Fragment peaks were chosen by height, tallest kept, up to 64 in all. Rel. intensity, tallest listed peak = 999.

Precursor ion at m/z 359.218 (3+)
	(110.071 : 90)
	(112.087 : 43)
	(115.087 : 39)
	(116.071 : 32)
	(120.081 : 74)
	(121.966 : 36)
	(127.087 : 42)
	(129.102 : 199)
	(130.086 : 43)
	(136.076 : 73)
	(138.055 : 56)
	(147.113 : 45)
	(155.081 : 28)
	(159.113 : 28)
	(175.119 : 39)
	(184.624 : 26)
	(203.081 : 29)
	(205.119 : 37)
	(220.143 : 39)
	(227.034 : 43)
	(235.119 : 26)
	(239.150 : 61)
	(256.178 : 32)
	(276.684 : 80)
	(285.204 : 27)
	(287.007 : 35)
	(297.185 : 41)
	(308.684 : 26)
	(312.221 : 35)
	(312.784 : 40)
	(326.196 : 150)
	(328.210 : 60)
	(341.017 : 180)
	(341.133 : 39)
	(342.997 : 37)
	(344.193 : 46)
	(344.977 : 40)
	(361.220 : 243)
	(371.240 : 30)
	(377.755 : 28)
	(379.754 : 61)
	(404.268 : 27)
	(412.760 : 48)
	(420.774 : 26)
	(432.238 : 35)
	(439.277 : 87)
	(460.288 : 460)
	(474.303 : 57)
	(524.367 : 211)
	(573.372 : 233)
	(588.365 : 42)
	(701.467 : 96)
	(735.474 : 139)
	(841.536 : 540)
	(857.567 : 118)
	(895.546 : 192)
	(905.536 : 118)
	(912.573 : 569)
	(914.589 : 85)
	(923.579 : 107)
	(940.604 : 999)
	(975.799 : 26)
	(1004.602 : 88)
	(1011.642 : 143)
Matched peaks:
205.119 y2 +SV
361.220 y3 +R
460.288 y4 +V
573.372 y5 +L
701.467 y6 +K
857.567 y7 +R
1004.602 y8 +M[Oxidation]
308.684 b5++
344.193 y3-NH3
420.774 y7-NH3++
940.604 y8-CH4SO
155.081 b2-CH4SO
439.277 b4-CH4SO
432.238 M[Oxidation]RK internal
112.087 immonium R-NH3
Potential peptides:
1. AM[Oxidation]RKLVRSV | high
Modifications: oxidation on M2
Chemical formula: C45H86N16O12S
Backbone bonds with an ion: 7 of 8
From protein: Prelamin-A/C (LMNA, P02545)
Organism: Homo sapiens
Residues the ladder does not order: S8-V9

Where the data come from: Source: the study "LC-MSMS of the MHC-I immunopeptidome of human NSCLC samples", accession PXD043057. The specimen is from Homo sapiens. Recorded for this sample: material: lung tumor tissue; clinical group: non-small cell lung carcinoma; extract: MHC class I immunoprecipitation (W6/32), eluted peptides. The peptides were analyzed without enzymatic digestion. Measured on orbitrap.